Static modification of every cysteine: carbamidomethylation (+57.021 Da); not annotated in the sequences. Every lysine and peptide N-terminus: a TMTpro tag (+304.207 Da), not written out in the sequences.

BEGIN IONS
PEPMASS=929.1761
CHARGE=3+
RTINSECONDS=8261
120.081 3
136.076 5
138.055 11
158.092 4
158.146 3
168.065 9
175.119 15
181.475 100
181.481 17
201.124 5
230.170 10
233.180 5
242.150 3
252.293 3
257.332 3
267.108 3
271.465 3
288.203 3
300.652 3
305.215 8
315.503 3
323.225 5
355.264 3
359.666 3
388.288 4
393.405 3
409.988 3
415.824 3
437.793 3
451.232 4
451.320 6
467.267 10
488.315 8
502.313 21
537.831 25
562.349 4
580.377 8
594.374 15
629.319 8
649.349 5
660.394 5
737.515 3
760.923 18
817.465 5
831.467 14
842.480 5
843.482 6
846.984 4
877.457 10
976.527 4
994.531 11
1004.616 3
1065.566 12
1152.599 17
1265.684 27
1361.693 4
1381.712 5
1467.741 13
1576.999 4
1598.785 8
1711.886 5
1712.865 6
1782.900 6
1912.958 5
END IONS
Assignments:
1265.684	y12
537.831	b4++
502.313	b3++
760.923	b8++
1152.599	y11
594.374	b5++
175.119	y1
831.467	y8
1467.741	y14
1065.566	y10
994.531	y9
305.215	tag ion
1598.785	y15
1782.900	y17
136.076	immonium Y
817.465	b9++
201.124	internal LS
976.527	y9-H2O
158.092	y1-NH3
451.232	internal HEAL
737.515	b1
288.203	y2
437.793	b2++
267.108	internal HE
242.150	internal IQ
Assignment: KHEALMSDLSAYGSSIQALR [0.99]
Bonds covered: 13 of 19
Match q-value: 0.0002
Stretches of unproven order: S7-D8, G13-A18

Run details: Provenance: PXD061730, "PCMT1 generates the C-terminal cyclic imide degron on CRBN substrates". Species listed for the study: Homo sapiens and Mus musculus. Experimental condition: run type: fraction series; material: hippocampus; tmt channels: wild type and Crbn knockout mice (4 each); fraction: 10. Enzymatic digestion was performed using trypsin. MS instrument: Orbitrap Eclipse | fragmentation: HCD.